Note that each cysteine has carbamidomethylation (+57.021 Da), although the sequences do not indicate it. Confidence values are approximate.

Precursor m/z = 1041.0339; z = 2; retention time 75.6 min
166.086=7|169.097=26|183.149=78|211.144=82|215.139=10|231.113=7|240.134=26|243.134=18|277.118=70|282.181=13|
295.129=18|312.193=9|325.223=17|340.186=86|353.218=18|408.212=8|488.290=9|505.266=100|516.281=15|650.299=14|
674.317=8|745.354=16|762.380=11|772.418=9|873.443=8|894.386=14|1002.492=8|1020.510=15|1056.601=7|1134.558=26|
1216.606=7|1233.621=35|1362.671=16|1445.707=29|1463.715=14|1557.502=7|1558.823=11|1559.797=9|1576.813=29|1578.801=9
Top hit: APALYNDKFNVETLPLEF [99%]
Calculated mass: 2080.0517 Da
Error: +0.7 ppm
Bonds covered: 15 of 17
Source protein: DUF2846 domain-containing protein (FUT82_07675, A0A0B7GV89)
Residues: 131-148
Precursor neutral mass: 2080.053 Da
Residues whose order the peaks leave open: A1-P2, N6-D7
Fragment annotation:
166.09,y1
169.10,b2
183.15,LP-28 internal
211.14,LP internal
215.14,TL internal
240.13,b3
243.13,LE internal
277.12,y2-18
282.18,PAL internal
295.13,y2
312.19,TLP internal
325.22,a4
340.19,PLE internal
353.22,b4
408.21,y3
488.29,a5
505.27,y4
516.28,b5
674.32,PALYND internal
745.35,b7
873.44,b8
1020.51,b9
1134.56,b10
1216.61,b11-17
1233.62,b11
1362.67,b12
1445.71,b13-18
1463.72,b13
1576.81,b14

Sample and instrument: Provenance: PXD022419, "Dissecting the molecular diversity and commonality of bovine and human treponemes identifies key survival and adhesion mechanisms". Conditions of this sample: organism: Treponema phagedenis; material: cell pellet. The protease here was trypsin. Measured on Q Exactive.